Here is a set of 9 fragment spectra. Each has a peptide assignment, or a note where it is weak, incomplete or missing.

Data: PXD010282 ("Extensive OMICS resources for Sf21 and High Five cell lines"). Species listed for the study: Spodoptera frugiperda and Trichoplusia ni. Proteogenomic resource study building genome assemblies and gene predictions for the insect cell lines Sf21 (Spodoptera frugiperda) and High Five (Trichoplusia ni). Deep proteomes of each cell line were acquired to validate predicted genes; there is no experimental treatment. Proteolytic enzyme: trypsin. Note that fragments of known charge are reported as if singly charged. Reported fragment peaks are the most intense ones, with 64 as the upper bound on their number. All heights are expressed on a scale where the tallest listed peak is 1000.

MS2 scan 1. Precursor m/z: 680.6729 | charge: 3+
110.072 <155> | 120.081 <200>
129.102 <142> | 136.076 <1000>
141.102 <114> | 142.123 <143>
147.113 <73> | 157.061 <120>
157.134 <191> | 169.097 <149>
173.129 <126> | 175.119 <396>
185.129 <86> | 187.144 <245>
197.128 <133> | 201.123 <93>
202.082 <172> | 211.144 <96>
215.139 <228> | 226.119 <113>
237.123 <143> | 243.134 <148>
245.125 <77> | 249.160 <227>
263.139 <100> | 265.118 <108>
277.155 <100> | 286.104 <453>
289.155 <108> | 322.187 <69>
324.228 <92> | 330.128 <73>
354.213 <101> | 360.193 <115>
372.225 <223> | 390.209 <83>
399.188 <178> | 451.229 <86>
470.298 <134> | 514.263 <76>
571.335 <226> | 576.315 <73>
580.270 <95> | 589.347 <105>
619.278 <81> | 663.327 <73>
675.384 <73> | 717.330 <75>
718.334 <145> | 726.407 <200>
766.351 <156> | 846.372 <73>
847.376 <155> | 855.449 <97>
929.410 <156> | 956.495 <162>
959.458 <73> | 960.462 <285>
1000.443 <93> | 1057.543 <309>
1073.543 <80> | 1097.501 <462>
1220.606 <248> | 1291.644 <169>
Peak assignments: 175.119: y_1; 589.347: y_4; 726.407: y_5; 855.449: y_6; 956.495: y_7; 1057.543: y_8; 1220.606: y_9; 1291.644: y_10; 215.139: b_2; 571.335: y_4-H2O; 197.128: b_2-H2O; 360.193: b_3-H2O; 717.330: b_12-H2O++; 187.144: a_2; 330.128: internal-EEA; 110.072: H immonium; 136.076: Y immonium
Peptide call: LTYLEEAYTTEHW[+15.9949]LVR
Probability correct: 0.70
Neutral mass: 2038.997 Da

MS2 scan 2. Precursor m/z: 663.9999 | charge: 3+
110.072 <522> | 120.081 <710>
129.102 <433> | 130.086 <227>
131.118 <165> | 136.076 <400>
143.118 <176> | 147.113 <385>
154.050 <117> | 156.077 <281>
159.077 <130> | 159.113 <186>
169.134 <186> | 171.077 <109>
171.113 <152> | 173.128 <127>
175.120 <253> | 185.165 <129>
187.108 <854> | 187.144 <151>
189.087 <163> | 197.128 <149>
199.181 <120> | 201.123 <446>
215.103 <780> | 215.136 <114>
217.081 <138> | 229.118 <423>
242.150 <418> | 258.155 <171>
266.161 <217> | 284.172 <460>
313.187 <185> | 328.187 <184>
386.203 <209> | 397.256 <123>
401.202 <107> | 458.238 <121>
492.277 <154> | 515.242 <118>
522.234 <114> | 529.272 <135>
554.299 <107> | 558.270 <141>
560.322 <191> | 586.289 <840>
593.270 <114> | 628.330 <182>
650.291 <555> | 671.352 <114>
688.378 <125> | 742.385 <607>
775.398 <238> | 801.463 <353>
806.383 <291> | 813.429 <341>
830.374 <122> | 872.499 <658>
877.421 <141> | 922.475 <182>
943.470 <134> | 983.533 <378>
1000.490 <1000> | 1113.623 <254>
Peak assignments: 175.120: y_1; 522.234: y_4; 593.270: y_5; 650.291: y_6; 806.383: y_8; 877.421: y_9; 830.374: b_7; 943.470: b_8; 1000.490: b_9; 258.155: y_2-CH4SO; 458.238: y_4-CH4SO; 529.272: y_5-CH4SO; 742.385: y_8-CH4SO; 983.533: y_11-CH4SO; 242.150: internal-GIA; 110.072: H immonium; 120.081: F immonium
Peptide call: TAEHFPFLGIAGVGAAEM[+15.9949]R
Probability correct: 0.99
Theoretical neutral mass: 1988.9778 Da
Backbone bonds with an ion: 9 of 18
Neutral mass: 1988.978 Da

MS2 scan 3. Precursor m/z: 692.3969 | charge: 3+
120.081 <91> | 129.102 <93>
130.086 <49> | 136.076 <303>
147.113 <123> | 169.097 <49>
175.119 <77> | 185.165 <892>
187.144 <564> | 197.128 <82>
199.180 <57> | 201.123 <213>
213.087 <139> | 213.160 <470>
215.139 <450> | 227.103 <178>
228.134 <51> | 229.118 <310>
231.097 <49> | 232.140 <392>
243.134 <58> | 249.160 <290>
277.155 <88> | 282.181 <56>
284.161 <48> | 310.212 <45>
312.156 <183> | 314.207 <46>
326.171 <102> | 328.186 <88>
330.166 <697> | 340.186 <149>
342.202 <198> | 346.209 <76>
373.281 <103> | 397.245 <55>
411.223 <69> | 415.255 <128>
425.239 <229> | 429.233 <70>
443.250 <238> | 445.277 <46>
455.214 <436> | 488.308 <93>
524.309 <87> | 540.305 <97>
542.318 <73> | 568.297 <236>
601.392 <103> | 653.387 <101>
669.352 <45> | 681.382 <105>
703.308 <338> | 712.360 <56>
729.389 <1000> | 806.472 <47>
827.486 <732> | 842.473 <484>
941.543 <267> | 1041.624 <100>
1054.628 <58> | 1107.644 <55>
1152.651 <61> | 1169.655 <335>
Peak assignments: none
Peptide call: none found
Neutral mass: 2074.169 Da

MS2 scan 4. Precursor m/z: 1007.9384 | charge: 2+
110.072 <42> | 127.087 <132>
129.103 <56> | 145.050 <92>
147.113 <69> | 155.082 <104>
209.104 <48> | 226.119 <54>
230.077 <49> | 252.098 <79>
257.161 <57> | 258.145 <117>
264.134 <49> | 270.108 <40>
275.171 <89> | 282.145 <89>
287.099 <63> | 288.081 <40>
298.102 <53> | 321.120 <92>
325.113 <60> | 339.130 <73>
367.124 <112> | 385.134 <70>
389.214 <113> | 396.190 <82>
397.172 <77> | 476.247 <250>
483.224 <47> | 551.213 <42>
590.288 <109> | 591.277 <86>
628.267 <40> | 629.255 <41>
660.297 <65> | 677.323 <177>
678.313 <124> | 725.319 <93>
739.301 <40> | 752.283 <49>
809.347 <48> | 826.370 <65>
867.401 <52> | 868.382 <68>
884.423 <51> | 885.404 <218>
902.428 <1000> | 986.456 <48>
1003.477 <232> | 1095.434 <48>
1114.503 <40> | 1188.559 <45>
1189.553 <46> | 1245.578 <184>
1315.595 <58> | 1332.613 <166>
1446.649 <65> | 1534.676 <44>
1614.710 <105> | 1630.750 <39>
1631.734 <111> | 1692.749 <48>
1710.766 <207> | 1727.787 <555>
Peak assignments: 147.113: y_1; 275.171: y_2; 389.214: y_3; 476.247: y_4; 590.288: y_5; 677.323: y_6; 902.428: y_8; 1003.477: y_9; 1188.559: y_11; 1245.578: y_12; 1332.613: y_13; 1446.649: y_14; 1630.750: y_16; 1727.787: y_17; 288.081: b_3; 385.134: b_4; 129.103: y_1-H2O; 257.161: y_2-H2O; 258.145: y_2-NH3; 660.297: y_6-NH3; 884.423: y_8-H2O; 885.404: y_8-NH3; 986.456: y_9-NH3; 1114.503: y_10-NH3; 1315.595: y_13-NH3; 1710.766: y_17-NH3; 367.124: b_4-H2O; 551.213: b_6-H2O; 752.283: b_8-H2O; 1095.434: b_12-H2O; 127.087: internal-GP-CO; 155.082: internal-GP; 226.119: internal-PQ; 264.134: internal-PPS-H2O; 270.108: internal-N[+0.9840]GP; 282.145: internal-PPS; 396.190: internal-PPSN; 628.267: internal-PQSNSN; 1189.553: y_11 iso1
Peptide call: DN[+0.9840]GPPSNSGGQTPQSNSNQK
Probability correct: 0.55
Neutral mass: 2013.862 Da

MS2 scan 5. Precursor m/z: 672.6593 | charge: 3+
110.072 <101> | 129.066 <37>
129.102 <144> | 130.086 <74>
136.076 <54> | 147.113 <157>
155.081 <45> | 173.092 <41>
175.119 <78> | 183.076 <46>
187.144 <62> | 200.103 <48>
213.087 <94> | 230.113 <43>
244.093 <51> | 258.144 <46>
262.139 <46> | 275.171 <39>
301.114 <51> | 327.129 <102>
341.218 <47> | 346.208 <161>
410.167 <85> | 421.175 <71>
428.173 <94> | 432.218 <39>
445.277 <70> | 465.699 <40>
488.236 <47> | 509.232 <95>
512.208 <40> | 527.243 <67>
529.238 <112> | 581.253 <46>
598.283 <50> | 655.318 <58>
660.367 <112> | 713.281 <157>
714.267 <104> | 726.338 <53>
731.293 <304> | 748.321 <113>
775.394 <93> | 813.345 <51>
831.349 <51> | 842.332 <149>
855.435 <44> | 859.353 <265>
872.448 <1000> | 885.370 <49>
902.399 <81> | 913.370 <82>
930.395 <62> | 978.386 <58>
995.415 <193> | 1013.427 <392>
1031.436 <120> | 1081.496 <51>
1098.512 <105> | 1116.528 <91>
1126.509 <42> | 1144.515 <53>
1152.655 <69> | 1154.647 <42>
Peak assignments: 147.113: y_1; 275.171: y_2; 346.208: y_3; 445.277: y_4; 660.367: y_6; 775.394: y_7; 872.448: y_8; 529.238: b_4; 731.293: b_6; 859.353: b_7; 930.395: b_8; 465.699: b_8++; 1031.436: b_9; 1144.515: b_10; 129.102: y_1-H2O; 130.086: y_1-NH3; 258.144: y_2-NH3; 512.208: b_4-NH3; 713.281: b_6-H2O; 714.267: b_6-NH3; 842.332: b_7-NH3; 421.175: b_7-H2O++; 913.370: b_8-NH3; 1013.427: b_9-H2O; 1126.509: b_10-H2O; 230.113: a_2; 902.399: a_8; 1116.528: a_10; 155.081: internal-AT-H2O; 173.092: internal-AT; 200.103: internal-QA; 213.087: internal-PD; 244.093: internal-DQ; 327.129: internal-PDN; 527.243: internal-PDNTV; 598.283: internal-PDNTVA
Peptide call: QERN[+0.9840]SDQATLPDNTVAQK
Probability correct: 0.95
Theoretical neutral mass: 2014.9556 Da
Backbone bonds with an ion: 12 of 17
Neutral mass: 2014.956 Da

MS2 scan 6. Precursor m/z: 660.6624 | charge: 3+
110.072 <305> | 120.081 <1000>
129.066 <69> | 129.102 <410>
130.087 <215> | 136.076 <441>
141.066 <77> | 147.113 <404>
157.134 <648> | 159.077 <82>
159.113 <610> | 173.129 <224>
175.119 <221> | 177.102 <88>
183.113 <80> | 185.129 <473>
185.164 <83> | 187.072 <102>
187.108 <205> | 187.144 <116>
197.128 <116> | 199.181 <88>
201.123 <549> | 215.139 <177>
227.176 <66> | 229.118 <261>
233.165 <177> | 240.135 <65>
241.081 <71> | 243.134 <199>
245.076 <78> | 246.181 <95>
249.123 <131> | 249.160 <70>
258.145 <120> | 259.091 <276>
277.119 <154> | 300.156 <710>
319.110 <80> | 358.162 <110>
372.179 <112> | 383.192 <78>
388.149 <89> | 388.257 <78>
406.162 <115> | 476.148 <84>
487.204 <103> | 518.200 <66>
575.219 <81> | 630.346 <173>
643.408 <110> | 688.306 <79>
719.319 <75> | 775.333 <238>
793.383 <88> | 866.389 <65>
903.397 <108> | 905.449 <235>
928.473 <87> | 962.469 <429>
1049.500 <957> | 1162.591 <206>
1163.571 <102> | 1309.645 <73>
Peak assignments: 147.113: y_1; 388.257: y_3; 905.449: y_8; 962.469: y_9; 1049.500: y_10; 1162.591: y_11; 1309.645: y_12; 185.129: b_2; 300.156: b_3; 129.102: y_1-H2O; 130.087: y_1-NH3; 258.145: y_2-NH3; 157.134: a_2; 159.077: internal-AD-CO; 173.129: internal-IS-CO; 183.113: internal-IS-H2O; 187.072: internal-AD; 201.123: internal-IS; 215.139: internal-LE-CO; 229.118: internal-DL; 241.081: internal-EE-H2O; 243.134: internal-LE; 249.123: internal-EF-CO; 259.091: internal-EE; 277.119: internal-EF; 358.162: internal-DLE; 372.179: internal-LEE; 388.149: internal-EEF-H2O; 406.162: internal-EEF; 487.204: internal-DLEE; 518.200: internal-PN[-17.0265]HAD; 110.072: H immonium; 120.081: F immonium
Peptide call: LADLEEFISGPN[-17.0265]HADIQK
Probability correct: 0.65
Neutral mass: 1978.965 Da

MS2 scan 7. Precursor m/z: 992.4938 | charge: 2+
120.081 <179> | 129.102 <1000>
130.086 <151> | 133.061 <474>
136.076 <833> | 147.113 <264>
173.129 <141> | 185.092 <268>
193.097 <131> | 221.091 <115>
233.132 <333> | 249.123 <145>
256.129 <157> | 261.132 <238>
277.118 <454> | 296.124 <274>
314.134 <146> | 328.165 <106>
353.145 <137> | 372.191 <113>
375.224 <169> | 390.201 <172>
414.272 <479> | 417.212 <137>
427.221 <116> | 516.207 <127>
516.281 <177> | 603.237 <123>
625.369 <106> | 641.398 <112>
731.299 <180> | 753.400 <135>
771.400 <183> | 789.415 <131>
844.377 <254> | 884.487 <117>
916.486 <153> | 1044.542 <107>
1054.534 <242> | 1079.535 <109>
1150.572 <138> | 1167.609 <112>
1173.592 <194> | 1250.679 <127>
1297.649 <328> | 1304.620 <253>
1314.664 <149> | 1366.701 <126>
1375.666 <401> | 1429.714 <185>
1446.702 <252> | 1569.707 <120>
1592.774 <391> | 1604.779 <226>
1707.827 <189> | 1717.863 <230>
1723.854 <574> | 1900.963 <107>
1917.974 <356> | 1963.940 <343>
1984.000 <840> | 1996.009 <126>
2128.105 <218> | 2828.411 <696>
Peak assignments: 147.113: y_1; 414.272: y_4; 641.398: y_7; 1054.534: y_10; 1167.609: y_11; 1429.714: y_13; 1592.774: y_14; 277.118: b_2; 390.201: b_3; 129.102: y_1-H2O; 130.086: y_1-NH3; 1297.649: y_12-NH3; 372.191: b_3-H2O; 249.123: a_2; 120.081: F immonium; 136.076: Y immonium
Peptide call: EFIYDFIEM[+15.9949]HGGLPAVK via the M+2 peak
Probability correct: 0.99
Theoretical neutral mass: 1980.9655 Da
Backbone bonds with an ion: 8 of 16
Neutral mass: 1982.973 Da (M+2 peak)

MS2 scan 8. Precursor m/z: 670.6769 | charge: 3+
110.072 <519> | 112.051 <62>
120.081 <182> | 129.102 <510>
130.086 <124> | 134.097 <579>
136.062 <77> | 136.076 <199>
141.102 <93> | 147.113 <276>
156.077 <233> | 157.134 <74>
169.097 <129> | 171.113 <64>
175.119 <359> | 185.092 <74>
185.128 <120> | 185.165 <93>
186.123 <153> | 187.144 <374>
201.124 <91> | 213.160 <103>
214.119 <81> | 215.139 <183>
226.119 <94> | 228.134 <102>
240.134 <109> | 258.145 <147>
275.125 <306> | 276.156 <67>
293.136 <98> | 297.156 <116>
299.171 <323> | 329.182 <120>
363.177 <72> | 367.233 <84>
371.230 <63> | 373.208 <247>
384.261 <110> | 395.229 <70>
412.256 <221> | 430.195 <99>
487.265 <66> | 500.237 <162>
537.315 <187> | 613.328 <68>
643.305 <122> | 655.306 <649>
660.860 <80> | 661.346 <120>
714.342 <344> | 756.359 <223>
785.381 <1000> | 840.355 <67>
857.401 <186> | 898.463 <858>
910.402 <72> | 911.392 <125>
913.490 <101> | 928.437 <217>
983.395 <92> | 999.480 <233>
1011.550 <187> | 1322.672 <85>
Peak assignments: 156.077: y_1; 293.136: y_2; 430.195: y_3; 655.306: y_5; 756.359: y_6; 857.401: y_7; 928.437: y_8; 999.480: y_9; 500.237: y_9++; 613.328: y_11++; 643.305: b_6; 714.342: b_7; 785.381: b_8; 898.463: b_9; 1011.550: b_10; 275.125: y_2-H2O; 240.134: b_2-NH3; 120.081: b_2-H2O++; 157.134: internal-AL-CO; 185.128: internal-AL; 214.119: internal-AAA; 226.119: internal-PQ; 363.177: internal-PQH; 110.072: H immonium
Peptide call: KQDEAAAALLAATTPQHHH
Probability correct: 0.99
Theoretical neutral mass: 2009.0079 Da
Backbone bonds with an ion: 12 of 18
Neutral mass: 2009.009 Da

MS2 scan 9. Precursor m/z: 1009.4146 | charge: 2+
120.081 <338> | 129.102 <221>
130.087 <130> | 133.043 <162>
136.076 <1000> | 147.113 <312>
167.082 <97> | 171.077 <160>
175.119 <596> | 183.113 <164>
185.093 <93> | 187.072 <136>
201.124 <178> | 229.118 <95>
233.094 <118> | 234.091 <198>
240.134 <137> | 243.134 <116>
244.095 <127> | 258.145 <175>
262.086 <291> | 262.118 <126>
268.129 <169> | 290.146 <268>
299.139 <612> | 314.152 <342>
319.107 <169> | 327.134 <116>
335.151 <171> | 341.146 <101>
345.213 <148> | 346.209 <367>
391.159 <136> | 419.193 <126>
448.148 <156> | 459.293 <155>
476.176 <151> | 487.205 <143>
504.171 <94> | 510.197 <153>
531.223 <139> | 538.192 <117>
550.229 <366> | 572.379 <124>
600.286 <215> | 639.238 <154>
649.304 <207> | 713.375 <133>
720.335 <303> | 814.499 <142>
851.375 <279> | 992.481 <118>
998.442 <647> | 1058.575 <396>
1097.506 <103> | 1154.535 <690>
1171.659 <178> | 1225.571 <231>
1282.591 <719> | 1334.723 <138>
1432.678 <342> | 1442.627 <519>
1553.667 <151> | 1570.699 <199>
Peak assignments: 175.119: y_1; 290.146: y_2; 419.193: y_3; 550.229: y_4; 649.304: y_5; 720.335: y_6; 851.375: y_7; 998.442: y_8; 1097.506: y_9; 1154.535: y_10; 1225.571: y_11; 1282.591: y_12; 1442.627: y_13; 262.086: b_2; 319.107: b_3; 448.148: b_4; 1553.667: y_14-NH3; 133.043: a_1; 234.091: a_2; 187.072: internal-GE; 120.081: F immonium
Peptide call: C[+57.0215]TGEQC[+57.0215]GAGVFMAVMEDR
Probability correct: 0.99
Theoretical neutral mass: 2016.8162 Da
Backbone bonds with an ion: 16 of 17
Neutral mass: 2016.815 Da